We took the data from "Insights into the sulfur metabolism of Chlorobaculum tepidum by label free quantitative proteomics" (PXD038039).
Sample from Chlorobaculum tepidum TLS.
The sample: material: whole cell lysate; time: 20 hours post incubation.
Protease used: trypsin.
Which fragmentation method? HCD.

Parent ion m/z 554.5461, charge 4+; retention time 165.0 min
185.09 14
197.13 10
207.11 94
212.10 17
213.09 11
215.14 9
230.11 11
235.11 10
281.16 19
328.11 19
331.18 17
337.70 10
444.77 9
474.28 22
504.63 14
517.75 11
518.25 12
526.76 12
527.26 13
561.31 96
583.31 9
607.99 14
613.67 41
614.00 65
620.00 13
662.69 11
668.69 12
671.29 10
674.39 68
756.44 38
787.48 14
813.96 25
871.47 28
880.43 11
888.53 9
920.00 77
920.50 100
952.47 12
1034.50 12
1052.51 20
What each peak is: int. PD-CO (185.09); int. TL-H2O (197.13); int. SF-CO (207.11); b3-H2O (212.10); int. PD (213.09); int. TL (215.14); b3 (230.11); int. SF (235.11); y5^2 (281.16); int. PDD (328.11); y6^2 (337.70); y8^2 (444.77); y4 (474.28); y13^3 (504.63); y5 (561.31); y16^3 (613.67); y16^3 13C (614.00); y17^3 (662.69); y6 (674.39); y13^2 (756.44); y7 (787.48); y14^2 (813.96); y15^2 (871.47); y8 (888.53); y16^2 (920.00); y16^2 13C (920.50)
Ranking:
#1 AASFPDDWRPIATLLSGNKR [99%]
Mods: none | Chemical formula: C99H155N29O29 | Matched intensity: 82% | Backbone bonds with an ion: 10 of 19 | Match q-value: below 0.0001 | Species: Chlorobaculum tepidum | Precursor neutral mass: 2214.155 Da